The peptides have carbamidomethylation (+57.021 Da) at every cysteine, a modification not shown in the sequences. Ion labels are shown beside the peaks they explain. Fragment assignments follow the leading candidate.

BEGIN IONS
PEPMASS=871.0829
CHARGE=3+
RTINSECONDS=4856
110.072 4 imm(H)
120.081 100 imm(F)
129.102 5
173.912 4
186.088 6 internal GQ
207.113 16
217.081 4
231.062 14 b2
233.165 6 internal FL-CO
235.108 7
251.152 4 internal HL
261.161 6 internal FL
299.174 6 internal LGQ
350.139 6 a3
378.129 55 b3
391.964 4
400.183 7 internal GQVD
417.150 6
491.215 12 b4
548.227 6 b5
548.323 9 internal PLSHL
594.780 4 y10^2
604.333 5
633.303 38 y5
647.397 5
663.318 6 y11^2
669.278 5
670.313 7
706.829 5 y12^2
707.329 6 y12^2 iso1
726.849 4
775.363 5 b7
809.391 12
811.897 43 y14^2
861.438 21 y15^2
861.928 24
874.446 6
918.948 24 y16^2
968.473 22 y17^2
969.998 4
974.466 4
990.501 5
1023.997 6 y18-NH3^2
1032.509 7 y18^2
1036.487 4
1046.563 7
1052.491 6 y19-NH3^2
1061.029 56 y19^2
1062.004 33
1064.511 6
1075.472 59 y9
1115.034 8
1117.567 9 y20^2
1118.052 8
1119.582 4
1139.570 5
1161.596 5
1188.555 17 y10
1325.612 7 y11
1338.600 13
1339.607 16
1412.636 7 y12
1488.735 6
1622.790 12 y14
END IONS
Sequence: DDFLGQVDVPLSHLPTEDPTMER, 0.99
Chemical formula: C113H175N29O40S
Calculated mass: 2610.2272 Da
Mass error: -0.1 ppm
Matched intensity: 71%
Cleavages seen: 13 of 22
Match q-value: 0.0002
Taxon: Mus musculus
Measured neutral mass: 2610.227 Da
Order not fixed by the main ion series: P10-L11, P15-D18, P19-R23

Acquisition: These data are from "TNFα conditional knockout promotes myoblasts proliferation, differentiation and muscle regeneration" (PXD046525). Taxonomy: Mus musculus. Nuclear/cytoplasmic protein kit extraction, sonication, acetone precipitation, trypsin digestion, DTT/IAA; nanoLC (EASY-nLC 1200, 25 cm C18, 90 min gradient) on Orbitrap Exploris 480 with FAIMS (-45/-65 V), DDA top-25 HCD. Sample details: material: primary myoblasts; genotype: floxed control (Tnf flox); time: 2 days differentiation; extract: cytoplasmic protein fraction. Proteolytic enzyme: trypsin. MS/MS on Orbitrap Exploris 480, fragmentation by HCD.